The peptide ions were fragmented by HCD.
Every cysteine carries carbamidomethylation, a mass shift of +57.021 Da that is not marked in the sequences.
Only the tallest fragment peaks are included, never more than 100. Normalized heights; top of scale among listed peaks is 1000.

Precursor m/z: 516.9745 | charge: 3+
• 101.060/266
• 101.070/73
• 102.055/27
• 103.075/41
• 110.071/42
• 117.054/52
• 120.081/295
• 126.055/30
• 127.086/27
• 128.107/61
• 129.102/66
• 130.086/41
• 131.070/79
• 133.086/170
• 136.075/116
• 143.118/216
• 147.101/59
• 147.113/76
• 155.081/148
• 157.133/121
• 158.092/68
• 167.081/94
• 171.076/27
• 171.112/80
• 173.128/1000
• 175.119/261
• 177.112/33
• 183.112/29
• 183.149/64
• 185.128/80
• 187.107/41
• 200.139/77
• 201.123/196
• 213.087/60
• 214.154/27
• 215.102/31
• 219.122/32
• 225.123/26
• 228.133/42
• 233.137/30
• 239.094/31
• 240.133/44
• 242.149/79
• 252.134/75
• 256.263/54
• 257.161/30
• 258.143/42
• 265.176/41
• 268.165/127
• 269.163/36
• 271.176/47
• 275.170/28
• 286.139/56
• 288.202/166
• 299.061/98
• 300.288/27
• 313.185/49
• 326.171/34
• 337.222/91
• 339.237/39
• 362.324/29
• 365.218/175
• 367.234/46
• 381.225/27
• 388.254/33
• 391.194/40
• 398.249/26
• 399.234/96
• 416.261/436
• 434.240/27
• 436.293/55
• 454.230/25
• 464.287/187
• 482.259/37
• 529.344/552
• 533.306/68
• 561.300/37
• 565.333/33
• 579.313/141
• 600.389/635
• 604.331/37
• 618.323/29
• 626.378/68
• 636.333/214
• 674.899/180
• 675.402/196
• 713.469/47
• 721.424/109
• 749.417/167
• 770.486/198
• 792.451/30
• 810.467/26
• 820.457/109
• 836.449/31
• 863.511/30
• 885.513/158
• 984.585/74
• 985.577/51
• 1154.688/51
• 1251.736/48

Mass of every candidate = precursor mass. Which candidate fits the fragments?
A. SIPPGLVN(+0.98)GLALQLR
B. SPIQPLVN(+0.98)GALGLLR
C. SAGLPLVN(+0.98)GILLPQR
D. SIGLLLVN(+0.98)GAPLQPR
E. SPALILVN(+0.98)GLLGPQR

A, peptide SIPPGLVN(+0.98)GLALQLR. Matches among the b and y ions: 16 for A, 4 for B, 2 for C, 6 for D and 1 for E.

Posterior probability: 99%
Ion assignments: 173.128 a2 | 529.344 y4 | 416.261 y3 | 175.119 y1 | 143.118 GL-28 internal | 770.486 y7 | 201.123 b2 | 675.402 y13(2+)+i | 464.287 PPGLV internal | 674.899 y13(2+) | 365.218 IPPG internal | 288.202 y2 | 885.513 y8 | 155.081 PG internal | 579.313 PPGLVN(+0.98) internal | 268.165 PGL internal | 157.133 LA-28 internal | 399.234 y3-17 | 185.128 LA internal | 171.112 GL internal | 242.149 LQ internal | 252.134 PPG internal | 984.585 y9 | 101.070 imm. Q | 158.092 y1-17 | 626.378 y12(2+) | 286.139 N(+0.98)GL internal | 1154.688 y11 | 313.185 ALQ internal | 1251.736 y12 | 271.176 y2-17 | 713.469 y6 | 367.234 PGLV internal | 265.176 y4(2+) | 187.107 VN(+0.98)-28 internal | 482.259 PGLVN(+0.98) internal | 565.333 b6 | 836.449 b9 | 215.102 VN(+0.98) internal | 183.112 b2-18 | 214.154 LQ-28 internal | 127.086 PG-28 internal | 434.240 b5-18 | 398.249 y3-18